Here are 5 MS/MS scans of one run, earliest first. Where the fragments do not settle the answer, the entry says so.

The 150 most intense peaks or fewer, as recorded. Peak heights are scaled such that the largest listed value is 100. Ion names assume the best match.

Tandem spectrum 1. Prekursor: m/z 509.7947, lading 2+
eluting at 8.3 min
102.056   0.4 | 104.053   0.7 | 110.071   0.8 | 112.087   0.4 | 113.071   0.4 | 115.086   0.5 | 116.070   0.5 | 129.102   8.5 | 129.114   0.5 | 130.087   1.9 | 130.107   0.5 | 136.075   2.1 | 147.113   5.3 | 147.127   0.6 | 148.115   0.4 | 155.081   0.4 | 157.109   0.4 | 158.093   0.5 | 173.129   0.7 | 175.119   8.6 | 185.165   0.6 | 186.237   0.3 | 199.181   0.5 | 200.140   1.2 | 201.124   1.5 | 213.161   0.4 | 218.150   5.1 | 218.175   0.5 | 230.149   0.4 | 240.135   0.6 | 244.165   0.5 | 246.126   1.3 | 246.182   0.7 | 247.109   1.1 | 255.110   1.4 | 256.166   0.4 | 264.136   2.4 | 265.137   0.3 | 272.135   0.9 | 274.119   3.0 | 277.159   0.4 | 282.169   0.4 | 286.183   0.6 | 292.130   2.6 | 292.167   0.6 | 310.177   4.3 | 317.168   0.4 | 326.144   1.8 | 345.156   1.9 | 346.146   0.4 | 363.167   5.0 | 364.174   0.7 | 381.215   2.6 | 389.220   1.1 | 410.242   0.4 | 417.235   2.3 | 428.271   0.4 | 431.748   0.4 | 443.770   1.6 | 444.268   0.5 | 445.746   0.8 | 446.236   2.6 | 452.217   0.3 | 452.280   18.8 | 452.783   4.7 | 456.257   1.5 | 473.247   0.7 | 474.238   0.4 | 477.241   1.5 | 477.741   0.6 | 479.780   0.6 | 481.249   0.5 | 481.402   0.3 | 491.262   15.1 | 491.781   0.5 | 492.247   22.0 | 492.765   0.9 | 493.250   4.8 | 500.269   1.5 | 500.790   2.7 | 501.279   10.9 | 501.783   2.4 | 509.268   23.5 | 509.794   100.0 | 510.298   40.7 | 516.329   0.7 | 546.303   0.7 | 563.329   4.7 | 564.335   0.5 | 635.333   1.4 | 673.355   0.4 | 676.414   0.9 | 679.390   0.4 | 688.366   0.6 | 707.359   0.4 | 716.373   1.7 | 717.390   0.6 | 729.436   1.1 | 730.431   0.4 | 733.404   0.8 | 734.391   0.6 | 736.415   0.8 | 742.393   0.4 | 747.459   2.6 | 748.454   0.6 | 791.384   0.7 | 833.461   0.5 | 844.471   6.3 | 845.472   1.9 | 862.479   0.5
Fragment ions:
y1 +R	175.119
y4 +PYK	563.329
y4 2+	282.169
y5 +I	676.414
y6 +A	747.459
y7 2+ +R	452.280
b2 +DR	272.135
b4 +AI	456.257
b5 2+ +P	277.159
b6 +Y	716.373
b7 +K	844.471
y1-H2O	157.109
y1-NH3	158.093
y4-NH3	546.303
y7-NH3 2+	443.770
b2-NH3	255.110
b3-NH3	326.144
parent-H2O 2+	500.790
parent-NH3 2+	501.279
parent 2+	509.794
internal PYK	389.220
Imm-R-NH3	112.087
Imm-R	129.114
Imm-Y	136.075
y7-NH3 2+ isotope	444.268
y7 2+ isotope	452.783
parent-NH3 2+ isotope	501.783
parent 2+ isotope	510.298
y4 isotope	564.335
b7 isotope	845.472
ID: DRAIPYKR
Reliability: very likely
Theoretical neutral mass: 1017.5720 Da; From protein: 5-formaminoimidazole-4-carboxamide-1-(beta)-D-ribofuranosyl 5'-monophosphate synthetase (purP, Q6LXH8); Stretches of unproven order: none

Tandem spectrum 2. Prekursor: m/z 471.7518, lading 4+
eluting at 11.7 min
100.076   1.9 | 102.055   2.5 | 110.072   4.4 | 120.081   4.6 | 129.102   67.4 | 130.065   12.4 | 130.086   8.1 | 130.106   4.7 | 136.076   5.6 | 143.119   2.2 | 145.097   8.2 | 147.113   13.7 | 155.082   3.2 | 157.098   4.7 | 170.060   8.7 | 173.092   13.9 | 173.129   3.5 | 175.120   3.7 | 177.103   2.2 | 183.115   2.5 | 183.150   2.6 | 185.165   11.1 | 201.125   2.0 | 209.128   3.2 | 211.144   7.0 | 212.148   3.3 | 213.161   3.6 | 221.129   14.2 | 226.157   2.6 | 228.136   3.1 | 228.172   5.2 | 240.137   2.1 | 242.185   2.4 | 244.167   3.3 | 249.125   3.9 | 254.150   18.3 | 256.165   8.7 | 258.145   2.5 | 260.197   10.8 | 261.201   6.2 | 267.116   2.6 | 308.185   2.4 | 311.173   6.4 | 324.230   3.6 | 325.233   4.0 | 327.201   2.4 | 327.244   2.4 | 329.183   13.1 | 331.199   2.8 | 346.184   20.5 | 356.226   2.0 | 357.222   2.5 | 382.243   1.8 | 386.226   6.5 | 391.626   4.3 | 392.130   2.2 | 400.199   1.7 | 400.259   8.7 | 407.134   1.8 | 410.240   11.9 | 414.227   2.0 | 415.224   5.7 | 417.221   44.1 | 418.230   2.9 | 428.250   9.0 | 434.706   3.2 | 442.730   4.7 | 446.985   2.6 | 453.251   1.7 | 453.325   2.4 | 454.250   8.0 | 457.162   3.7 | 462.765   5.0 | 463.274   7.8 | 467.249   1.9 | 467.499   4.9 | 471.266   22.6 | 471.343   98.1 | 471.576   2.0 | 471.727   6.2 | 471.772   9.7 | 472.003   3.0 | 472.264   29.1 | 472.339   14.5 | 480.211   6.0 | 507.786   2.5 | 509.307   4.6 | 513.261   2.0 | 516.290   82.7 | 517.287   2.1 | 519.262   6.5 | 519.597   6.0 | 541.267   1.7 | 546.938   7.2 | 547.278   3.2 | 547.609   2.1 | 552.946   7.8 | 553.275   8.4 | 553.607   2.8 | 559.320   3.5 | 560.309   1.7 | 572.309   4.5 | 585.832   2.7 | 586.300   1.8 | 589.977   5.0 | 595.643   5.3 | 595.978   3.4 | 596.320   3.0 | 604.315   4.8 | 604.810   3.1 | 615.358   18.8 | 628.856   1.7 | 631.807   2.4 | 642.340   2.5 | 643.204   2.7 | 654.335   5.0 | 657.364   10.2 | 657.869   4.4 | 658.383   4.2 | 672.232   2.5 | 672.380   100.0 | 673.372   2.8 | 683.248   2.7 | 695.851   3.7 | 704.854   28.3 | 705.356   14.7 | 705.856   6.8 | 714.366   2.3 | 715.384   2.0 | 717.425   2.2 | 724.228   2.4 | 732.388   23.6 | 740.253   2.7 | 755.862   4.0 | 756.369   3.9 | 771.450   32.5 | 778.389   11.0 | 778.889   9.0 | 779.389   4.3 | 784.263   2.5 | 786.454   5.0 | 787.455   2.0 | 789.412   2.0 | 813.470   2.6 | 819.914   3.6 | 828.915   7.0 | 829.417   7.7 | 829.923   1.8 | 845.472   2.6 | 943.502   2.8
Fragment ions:
y1 +K	147.113
y4 +SMD	480.211
y8 2+	434.706
y12 2+	654.335
y13 2+ +T	704.854
y14 2+ +F	778.389
y14 3+	519.262
y15 2+ +T	828.915
y15 3+	552.946
y16 3+ +K	595.643
y16 4+	446.985
b2 +VK	228.172
b11 2+	585.832
y1-H2O	129.102
y1-NH3	130.086
y13-H2O 2+	695.851
y15-H2O 2+	819.914
b2-NH3	211.144
b5-H2O	559.320
b5-NH3	560.309
parent-H2O 4+	467.249
parent-NH3 4+	467.499
Imm-H	110.072
Imm-F	120.081
y1-H2O isotope	130.106
y14 3+ isotope	519.597
y16 3+ isotope	595.978
y13 2+ isotope	705.356
y13 2+ 2nd isotope	705.856
y14 2+ isotope	778.889
y14 2+ 2nd isotope	779.389
y15 2+ isotope	829.417
y15 2+ 2nd isotope	829.923
ID: VKTFTVRPSPGPHSMDK
Reliability: very likely
Theoretical neutral mass: 1882.9724 Da; From protein: Small ribosomal subunit protein eS4 (rps4e, P62428); Stretches of unproven order: V6-S9, P10-G11, P12-H13, S14-D16
Apparently also in the isolation window: ATVGVVAGGGR/2 at m/z 472.27, with b2 173.092, y1 175.120, b4 329.183, y4 346.184, y5 417.221, b5 428.250, y6 516.290, y7 615.358, y8 672.380, y9 771.450

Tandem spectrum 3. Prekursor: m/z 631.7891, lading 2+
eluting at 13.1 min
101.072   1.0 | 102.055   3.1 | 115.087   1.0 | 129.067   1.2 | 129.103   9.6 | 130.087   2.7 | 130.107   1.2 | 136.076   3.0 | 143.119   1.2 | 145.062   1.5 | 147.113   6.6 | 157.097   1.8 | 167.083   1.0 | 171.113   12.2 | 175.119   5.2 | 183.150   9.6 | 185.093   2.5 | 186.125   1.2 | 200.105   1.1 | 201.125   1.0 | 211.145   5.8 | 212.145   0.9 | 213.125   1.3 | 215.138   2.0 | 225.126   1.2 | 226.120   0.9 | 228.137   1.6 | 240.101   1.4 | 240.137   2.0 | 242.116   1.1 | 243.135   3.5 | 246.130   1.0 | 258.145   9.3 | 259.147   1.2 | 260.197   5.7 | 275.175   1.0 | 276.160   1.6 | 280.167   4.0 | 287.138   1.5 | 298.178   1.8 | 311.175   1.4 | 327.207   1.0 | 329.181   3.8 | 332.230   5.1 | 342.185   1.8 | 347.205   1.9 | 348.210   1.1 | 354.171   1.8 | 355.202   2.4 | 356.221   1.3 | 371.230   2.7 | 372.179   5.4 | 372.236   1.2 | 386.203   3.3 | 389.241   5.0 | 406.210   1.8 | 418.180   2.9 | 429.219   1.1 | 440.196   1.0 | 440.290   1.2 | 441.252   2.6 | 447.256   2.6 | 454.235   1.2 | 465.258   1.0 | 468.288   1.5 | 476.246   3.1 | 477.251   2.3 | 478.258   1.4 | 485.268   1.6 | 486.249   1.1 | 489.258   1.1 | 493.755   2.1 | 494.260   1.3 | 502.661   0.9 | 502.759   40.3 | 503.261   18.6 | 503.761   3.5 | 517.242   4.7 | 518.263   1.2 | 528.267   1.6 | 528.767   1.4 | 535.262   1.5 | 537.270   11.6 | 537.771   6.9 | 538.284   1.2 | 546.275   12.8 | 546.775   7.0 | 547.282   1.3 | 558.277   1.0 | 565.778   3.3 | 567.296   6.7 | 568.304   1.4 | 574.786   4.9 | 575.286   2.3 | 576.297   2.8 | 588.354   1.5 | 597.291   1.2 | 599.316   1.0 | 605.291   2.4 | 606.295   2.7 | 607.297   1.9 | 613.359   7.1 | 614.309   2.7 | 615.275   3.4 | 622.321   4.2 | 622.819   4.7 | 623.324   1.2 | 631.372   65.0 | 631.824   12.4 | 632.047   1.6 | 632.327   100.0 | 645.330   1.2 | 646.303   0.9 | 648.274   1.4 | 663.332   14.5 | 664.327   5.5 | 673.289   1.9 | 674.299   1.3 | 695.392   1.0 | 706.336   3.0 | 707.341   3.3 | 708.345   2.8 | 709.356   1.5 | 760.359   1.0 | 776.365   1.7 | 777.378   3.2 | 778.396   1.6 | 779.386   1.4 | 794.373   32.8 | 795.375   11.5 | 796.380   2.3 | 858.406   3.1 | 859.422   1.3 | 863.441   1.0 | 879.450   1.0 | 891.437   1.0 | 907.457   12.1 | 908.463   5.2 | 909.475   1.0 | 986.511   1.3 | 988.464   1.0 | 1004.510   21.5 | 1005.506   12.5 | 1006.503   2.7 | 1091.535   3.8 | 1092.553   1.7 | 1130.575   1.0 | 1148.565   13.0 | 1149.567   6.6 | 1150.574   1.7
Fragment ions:
y1 +K	147.113
y2 +Q	275.175
y3 +M	406.210
y4 +E	535.262
y6 +LE	777.378
y7 +N	891.437
y1-H2O	129.103
y1-NH3	130.087
y2-NH3	258.145
y4-H2O	517.242
y5-H2O	646.303
y6-NH3	760.359
y8-NH3	988.464
b2-H2O	240.101
a1	102.055
Imm-Q	101.072
y1-H2O isotope	130.107
y2-NH3 isotope	259.147
ID: EQNNLEEMQK
Reliability: likely

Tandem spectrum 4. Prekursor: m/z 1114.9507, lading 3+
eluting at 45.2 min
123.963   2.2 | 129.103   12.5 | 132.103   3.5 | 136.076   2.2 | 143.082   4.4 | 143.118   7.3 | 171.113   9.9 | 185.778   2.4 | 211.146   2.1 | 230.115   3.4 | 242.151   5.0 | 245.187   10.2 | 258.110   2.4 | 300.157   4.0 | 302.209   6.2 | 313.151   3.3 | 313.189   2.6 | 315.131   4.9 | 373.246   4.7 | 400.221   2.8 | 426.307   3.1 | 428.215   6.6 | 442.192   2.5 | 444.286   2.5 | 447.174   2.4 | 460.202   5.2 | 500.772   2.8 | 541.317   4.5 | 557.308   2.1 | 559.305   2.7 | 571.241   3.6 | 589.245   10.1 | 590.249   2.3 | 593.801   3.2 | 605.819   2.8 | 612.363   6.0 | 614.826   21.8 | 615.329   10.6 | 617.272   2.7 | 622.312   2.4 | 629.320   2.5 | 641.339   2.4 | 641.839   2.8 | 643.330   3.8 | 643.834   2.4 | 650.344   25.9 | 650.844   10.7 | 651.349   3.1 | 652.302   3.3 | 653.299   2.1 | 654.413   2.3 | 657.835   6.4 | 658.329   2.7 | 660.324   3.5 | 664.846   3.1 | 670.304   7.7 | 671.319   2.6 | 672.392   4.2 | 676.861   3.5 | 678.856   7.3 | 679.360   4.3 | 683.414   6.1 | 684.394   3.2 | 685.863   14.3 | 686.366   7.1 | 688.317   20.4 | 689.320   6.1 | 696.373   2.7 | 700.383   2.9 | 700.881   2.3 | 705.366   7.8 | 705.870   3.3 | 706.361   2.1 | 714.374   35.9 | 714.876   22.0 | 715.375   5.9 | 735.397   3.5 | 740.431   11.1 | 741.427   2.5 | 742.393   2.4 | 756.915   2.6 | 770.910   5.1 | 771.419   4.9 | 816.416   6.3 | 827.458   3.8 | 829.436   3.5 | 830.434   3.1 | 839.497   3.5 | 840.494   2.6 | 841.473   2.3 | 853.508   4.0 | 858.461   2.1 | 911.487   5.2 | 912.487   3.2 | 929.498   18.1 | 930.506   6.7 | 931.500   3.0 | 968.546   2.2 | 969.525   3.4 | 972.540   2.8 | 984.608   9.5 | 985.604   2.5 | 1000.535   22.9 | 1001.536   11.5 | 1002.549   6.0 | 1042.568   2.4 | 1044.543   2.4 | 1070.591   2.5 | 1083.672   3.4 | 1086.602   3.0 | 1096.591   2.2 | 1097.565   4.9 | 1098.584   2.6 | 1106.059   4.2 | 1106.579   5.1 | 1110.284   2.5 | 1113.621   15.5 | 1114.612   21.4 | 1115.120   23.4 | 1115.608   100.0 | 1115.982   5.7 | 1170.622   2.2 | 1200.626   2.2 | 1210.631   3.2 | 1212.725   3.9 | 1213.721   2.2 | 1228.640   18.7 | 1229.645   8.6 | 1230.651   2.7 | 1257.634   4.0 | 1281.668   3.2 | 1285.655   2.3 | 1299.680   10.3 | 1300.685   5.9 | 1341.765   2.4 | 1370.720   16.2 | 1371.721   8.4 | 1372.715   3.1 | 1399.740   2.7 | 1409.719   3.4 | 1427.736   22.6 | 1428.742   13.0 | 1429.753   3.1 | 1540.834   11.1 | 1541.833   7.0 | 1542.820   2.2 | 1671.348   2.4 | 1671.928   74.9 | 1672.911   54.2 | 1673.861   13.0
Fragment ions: no ion series assigned
ID: not identified

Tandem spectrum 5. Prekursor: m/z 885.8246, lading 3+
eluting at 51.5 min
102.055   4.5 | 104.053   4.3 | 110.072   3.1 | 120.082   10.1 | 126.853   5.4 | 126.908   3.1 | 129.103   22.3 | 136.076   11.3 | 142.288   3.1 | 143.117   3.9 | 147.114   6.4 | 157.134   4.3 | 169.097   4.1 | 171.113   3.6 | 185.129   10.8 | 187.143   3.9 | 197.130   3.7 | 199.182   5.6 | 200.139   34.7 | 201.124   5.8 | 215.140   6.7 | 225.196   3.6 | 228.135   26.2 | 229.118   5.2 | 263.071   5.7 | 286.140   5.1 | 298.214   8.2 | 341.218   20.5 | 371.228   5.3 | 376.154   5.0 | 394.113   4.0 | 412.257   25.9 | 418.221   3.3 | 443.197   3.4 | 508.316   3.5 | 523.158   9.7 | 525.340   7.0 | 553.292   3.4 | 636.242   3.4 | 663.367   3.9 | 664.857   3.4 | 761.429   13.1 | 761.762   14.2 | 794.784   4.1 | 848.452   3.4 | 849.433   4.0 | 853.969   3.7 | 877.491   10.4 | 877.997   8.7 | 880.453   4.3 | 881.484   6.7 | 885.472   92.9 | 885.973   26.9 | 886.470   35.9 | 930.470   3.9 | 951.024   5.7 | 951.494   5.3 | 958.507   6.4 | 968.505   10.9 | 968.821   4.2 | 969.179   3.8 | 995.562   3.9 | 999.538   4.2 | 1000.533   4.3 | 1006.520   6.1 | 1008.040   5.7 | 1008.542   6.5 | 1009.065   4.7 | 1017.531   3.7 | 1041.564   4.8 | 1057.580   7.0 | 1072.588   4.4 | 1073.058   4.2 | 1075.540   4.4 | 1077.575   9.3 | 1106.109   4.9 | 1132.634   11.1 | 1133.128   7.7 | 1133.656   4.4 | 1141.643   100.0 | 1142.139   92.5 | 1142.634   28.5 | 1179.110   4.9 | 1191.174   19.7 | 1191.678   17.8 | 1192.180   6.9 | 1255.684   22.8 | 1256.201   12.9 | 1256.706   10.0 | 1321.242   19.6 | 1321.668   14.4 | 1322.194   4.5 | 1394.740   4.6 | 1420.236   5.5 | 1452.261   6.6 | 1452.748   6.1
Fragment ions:
y1 +K	147.114
y3 2+ +IL	187.143
y8 2+	508.316
y15 2+	877.491
y16 2+ +F	951.024
y17 2+ +N	1008.040
y18 2+ +E	1072.588
b2 +LD	229.118
b3 +G	286.140
y1-H2O	129.103
y17-NH3 2+	999.538
a2	201.124
Imm-E	102.055
Imm-F	120.082
y15 2+ isotope	877.997
y17 2+ isotope	1008.542
ID: LDGLLENFPNGELDLLERPFILK
Reliability: likely

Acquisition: The study covers Nitratidesulfovibrio vulgaris str. Hildenborough and Methanococcus maripaludis S2. Stationary-phase cells pelleted, washed, sonicated in Tris; 100 µg protein reduced, alkylated and trypsin-digested by protein aggregation capture; peptides analysed by EASY nanoLC1000 with Orbitrap Exploris 480 MS/MS, label-free. Conditions of this sample: treatment: monoculture; material: whole cells; medium: CCMA medium, anaerobic, 37 °C; time: stationary phase. Proteins were cut into peptides with trypsin. Acquired on Orbitrap Exploris 480 with HCD.